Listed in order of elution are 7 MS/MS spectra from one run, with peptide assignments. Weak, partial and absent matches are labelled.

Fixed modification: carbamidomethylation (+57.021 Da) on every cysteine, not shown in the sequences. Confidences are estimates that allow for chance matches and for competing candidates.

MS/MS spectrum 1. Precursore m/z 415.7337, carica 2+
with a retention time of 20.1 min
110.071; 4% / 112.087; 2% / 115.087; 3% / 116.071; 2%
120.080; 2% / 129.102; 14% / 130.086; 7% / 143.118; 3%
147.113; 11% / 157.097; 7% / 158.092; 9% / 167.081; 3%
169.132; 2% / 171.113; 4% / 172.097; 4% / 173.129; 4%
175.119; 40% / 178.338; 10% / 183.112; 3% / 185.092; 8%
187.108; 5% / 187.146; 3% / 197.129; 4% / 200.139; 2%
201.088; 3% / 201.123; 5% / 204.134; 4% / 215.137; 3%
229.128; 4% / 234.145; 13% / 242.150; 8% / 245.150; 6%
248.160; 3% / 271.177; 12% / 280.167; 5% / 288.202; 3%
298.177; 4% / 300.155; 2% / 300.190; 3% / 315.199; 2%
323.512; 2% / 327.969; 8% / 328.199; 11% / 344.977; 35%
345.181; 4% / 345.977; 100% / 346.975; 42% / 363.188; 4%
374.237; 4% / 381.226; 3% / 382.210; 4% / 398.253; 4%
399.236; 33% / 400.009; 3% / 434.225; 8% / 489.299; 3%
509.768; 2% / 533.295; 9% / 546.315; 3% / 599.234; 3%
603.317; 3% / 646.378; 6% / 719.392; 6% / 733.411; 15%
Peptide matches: {"PSLVAESK": "99%"}
Precursor mass error: -2.0 ppm; Bond coverage: 7 of 7; Measured neutral mass: 829.453 Da; Order not fixed by the main ion series: none
Peak assignments: 129.102 [y1-H2O]; 130.086 [y1-NH3]; 147.113 [y1]; 157.097 [a2]; 167.081 [b2-H2O]; 185.092 [b2]; 234.145 [y2]; 280.167 [b3-H2O]; 298.177 [b3]; 345.181 [y3-H2O]; 363.188 [y3]; 434.225 [y4]; 533.295 [y5]; 646.378 [y6]; 733.411 [y7]

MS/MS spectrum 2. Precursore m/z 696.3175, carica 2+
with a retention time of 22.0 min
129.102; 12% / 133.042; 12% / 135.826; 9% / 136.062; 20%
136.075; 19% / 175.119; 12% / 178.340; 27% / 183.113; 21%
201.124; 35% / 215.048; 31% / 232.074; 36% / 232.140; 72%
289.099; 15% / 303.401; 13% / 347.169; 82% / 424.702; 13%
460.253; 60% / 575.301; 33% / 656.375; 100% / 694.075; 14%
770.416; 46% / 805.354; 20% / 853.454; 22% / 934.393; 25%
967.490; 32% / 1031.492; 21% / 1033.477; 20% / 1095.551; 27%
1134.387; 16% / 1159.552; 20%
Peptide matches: {"ACQNM[+15.9949]NPVIDGR via the M+1 peak": "90%"}
Bond coverage: 8 of 11; Measured neutral mass: 1390.620 Da (M+1 peak); Order not fixed by the main ion series: A1-C2, N4-M5, P7-V8
Peak assignments: 133.042 [imm. C(cam)]; 175.119 [y1]; 232.074 [b2]; 232.140 [y2]; 289.099 [internal CQ]; 347.169 [y3]; 460.253 [y4]; 656.375 [y6]; 770.416 [y7]; 853.454 [y8-CH4SO]; 967.490 [y9-CH4SO]; 1031.492 [y9]; 1095.551 [y10-CH4SO]; 1159.552 [y10]

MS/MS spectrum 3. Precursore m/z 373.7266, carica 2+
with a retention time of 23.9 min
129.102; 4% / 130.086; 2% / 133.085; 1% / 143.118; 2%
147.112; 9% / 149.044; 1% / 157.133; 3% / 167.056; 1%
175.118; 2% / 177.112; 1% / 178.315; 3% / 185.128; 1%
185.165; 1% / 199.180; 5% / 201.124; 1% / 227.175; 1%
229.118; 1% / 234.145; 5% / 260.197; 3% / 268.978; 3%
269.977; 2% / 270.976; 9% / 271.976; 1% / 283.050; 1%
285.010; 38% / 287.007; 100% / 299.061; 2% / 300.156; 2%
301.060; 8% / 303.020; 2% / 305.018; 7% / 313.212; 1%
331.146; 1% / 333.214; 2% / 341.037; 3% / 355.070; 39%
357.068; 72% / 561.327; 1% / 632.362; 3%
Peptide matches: {"LADLVSK via the M+1 peak": "45%", "LADIVSK via the M+1 peak": "45%", "anything else": "10%"}
Measured neutral mass: 745.439 Da (M+1 peak)
Peak assignments (best match): 129.102 [y1-H2O]; 130.086 [y1-NH3]; 147.112 [y1]; 157.133 [a2]; 185.128 [b2]; 234.145 [y2]; 300.156 [b3]; 333.214 [y3]; 561.327 [y5]; 632.362 [y6]

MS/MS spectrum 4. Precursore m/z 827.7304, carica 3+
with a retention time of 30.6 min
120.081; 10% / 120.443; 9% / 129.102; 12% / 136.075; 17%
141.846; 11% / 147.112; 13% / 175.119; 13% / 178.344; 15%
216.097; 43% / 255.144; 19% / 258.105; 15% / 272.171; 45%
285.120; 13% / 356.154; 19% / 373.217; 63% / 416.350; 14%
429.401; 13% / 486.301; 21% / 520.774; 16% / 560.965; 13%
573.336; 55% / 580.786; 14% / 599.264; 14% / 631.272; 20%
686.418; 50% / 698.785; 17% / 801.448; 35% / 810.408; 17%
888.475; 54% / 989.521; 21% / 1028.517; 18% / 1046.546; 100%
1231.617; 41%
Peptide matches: {"SQSAQESTVTTENAGTSDISITPR via the M+1 peak": "99%"}
Bond coverage: 13 of 23; Measured neutral mass: 2480.169 Da (M+1 peak); Order not fixed by the main ion series: S1-Q2, S3-E6, S7-E12, N13-A14
Peak assignments: 175.119 [y1]; 216.097 [b2]; 255.144 [y2-NH3]; 272.171 [y2]; 285.120 [b3-H2O]; 356.154 [b4-H2O]; 373.217 [y3]; 486.301 [y4]; 573.336 [y5]; 631.272 [b6]; 686.418 [y6]; 801.448 [y7]; 888.475 [y8]; 989.521 [y9]; 1046.546 [y10]; 1231.617 [y12]

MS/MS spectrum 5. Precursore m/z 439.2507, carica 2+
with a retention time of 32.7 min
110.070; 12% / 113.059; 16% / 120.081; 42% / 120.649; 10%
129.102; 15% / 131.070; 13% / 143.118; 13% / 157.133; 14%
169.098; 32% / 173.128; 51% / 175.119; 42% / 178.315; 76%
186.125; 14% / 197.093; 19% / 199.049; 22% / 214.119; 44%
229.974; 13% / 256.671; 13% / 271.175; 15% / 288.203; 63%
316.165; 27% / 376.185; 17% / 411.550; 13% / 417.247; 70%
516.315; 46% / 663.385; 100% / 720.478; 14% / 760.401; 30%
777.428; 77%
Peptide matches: {"VNFVEIR via the M+1 peak": "99%"}
Bond coverage: 6 of 6; Measured neutral mass: 876.487 Da (M+1 peak); Order not fixed by the main ion series: none
Peak assignments: 120.081 [imm. F]; 175.119 [y1]; 186.125 [a2]; 197.093 [b2-NH3]; 214.119 [b2]; 271.175 [y2-NH3]; 288.203 [y2]; 376.185 [internal FVE]; 417.247 [y3]; 516.315 [y4]; 663.385 [y5]; 760.401 [y6-NH3]; 777.428 [y6]

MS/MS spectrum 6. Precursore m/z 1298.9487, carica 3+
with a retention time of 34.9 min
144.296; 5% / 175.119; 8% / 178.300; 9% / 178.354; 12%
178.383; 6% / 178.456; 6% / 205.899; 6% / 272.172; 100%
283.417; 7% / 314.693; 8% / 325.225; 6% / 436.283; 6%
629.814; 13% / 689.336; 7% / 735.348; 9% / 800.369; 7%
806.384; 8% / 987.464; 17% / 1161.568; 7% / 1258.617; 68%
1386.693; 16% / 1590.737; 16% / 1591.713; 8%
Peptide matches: {"GSN[+0.9840]GSAPVKPTNQATLNTSSNLYGM[+15.9949]GAPGGGLAAGYQDPR via the M+1 peak": "35%", "GSNGSAPVKPTNQATLNTSSN[+0.9840]LYGM[+15.9949]GAPGGGLAAGYQDPR via the M+1 peak": "5%", "GSNGSAPVKPTN[+0.9840]QATLNTSSNLYGM[+15.9949]GAPGGGLAAGYQDPR via the M+1 peak": "5%", "GSNGSAPVKPTNQATLN[+0.9840]TSSNLYGM[+15.9949]GAPGGGLAAGYQDPR via the M+1 peak": "5%", "anything else": "50%"}
Measured neutral mass: 3893.824 Da (M+1 peak)
Peak assignments (best match): 175.119 [y1]; 272.172 [y2]; 325.225 [internal PVK]; 629.814 [y13++]; 735.348 [y6]; 806.384 [y7]; 1161.568 [y12]; 1258.617 [y13]; 1386.693 [y15]; 1590.737 [y17]

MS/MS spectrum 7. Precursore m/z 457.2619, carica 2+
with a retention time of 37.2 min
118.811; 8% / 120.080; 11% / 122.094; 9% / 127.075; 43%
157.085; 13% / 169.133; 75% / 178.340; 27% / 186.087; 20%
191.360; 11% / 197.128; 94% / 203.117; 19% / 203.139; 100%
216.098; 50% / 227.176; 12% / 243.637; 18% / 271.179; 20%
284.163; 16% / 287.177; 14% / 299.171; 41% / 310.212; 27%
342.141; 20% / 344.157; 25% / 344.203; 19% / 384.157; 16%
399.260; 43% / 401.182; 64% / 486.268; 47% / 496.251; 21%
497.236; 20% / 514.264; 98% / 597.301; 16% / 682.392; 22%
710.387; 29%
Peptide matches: {"SQQGIPVLA via the M+1 peak": "98%"}
Bond coverage: 5 of 8; Measured neutral mass: 912.509 Da (M+1 peak); Order not fixed by the main ion series: S1-Q2, P6-V7, L8-A9
Peak assignments: 169.133 [internal PV-CO]; 186.087 [internal QG]; 197.128 [internal PV]; 203.139 [y2]; 216.098 [b2]; 299.171 [internal QGI]; 310.212 [internal IPV]; 344.157 [b3]; 384.157 [b4-NH3]; 399.260 [y4]; 401.182 [b4]; 486.268 [a5]; 496.251 [b5-H2O]; 497.236 [b5-NH3]; 514.264 [b5]; 682.392 [a7]; 710.387 [b7]

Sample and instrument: The sample under study is from Arabidopsis thaliana. Sample details: treatment: anti-FLAG immunoprecipitation. Cleaved with trypsin. Measured on Orbitrap Fusion Lumos (HCD).